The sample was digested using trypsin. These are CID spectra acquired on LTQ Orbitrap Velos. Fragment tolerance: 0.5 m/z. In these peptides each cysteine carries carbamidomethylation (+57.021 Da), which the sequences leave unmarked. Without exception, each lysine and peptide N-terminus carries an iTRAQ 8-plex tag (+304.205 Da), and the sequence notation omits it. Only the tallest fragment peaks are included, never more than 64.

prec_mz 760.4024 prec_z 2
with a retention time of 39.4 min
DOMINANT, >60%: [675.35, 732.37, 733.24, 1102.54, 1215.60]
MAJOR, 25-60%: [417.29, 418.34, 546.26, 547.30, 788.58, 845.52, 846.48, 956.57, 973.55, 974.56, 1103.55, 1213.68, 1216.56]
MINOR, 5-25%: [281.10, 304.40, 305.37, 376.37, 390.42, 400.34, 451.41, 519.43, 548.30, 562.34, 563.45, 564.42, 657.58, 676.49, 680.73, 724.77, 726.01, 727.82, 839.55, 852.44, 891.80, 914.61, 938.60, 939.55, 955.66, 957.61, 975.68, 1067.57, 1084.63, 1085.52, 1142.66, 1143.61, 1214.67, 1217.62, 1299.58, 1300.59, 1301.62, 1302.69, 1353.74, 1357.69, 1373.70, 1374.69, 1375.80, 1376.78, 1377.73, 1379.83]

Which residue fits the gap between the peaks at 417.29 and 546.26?
A difference of 128.97 is observed; it matches glutamate (E), residue mass 129.04.

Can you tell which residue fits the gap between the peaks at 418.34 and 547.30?
A difference of 128.96 is observed; it matches glutamate (E), residue mass 129.04.

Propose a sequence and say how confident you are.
{"LEQLGEENQR": "secure"}

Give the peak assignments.
a1 390.42; y3 417.29; b1 418.34; a2 519.43; y4 546.26; b2 547.30; b2 M+1 548.30; y5 675.35; y5 M+1 676.49; y6 732.37; b4 788.58; y7 or b5 845.52; b6-H2O 956.57; b6-H2O M+1 957.61; y8 973.55; y9 1102.54

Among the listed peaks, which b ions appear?
b1, b2 and b4.

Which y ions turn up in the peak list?
y3, y4, y5, y6, y8 and y9.